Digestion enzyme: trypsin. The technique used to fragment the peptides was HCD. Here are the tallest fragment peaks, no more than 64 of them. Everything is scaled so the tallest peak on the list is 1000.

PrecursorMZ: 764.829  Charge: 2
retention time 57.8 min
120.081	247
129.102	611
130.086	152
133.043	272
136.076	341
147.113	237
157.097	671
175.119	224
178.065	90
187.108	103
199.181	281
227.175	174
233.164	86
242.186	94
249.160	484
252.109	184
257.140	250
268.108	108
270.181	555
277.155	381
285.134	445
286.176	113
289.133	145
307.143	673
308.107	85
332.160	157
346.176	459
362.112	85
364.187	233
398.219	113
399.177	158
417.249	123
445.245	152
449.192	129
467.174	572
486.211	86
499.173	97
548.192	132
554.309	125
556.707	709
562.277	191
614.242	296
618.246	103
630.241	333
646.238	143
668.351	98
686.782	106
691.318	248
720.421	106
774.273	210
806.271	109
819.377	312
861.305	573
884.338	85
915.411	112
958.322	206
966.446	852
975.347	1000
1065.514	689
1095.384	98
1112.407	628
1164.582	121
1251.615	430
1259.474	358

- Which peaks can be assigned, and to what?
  {"y1": 147.113, "y2": 307.143, "y3": 467.174, "y4": 614.242, "y5": 774.273, "y6": 861.305, "y7": 975.347, "y8": 1112.407, "y8++": 556.707, "y9": 1259.474, "y9++": 630.241, "y10++": 686.782, "b1": 157.097, "b2": 270.181, "b3": 417.249, "b4": 554.309, "b5": 668.351, "b7": 915.411, "y1-NH3": 130.086, "y2-H2O": 289.133, "y7-NH3": 958.322, "y8-NH3": 1095.384, "y8-NH3++": 548.192, "a1": 129.102, "a2": 242.186, "int. HN": 252.109, "int. FH-CO": 257.140, "int. FH": 285.134, "int. C[Carbamidomethyl]F": 308.107, "int. NSC[Carbamidomethyl]": 362.112, "int. IFH": 398.219, "int. FHN": 399.177, "int. FHNS": 486.211, "int. HNSC[Carbamidomethyl]": 499.173, "imm. F": 120.081, "imm. C(cam)": 133.043}

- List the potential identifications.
  [Carbamyl]-LIFHNSC[Carbamidomethyl]FC[Carbamidomethyl]C[Carbamidomethyl]K
Conf.: 99%

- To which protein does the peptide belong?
  LIM domain-containing protein 2 (LIMD2, Q9BT23), residues 58 to 68.

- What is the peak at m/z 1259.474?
  The signal at m/z 1259.474 is annotated y9: the last 9 residues (FHNSCFCCK), charge 1+.

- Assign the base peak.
  The peak at m/z 975.347 is y7: the last 7 residues (NSCFCCK), charge 1+.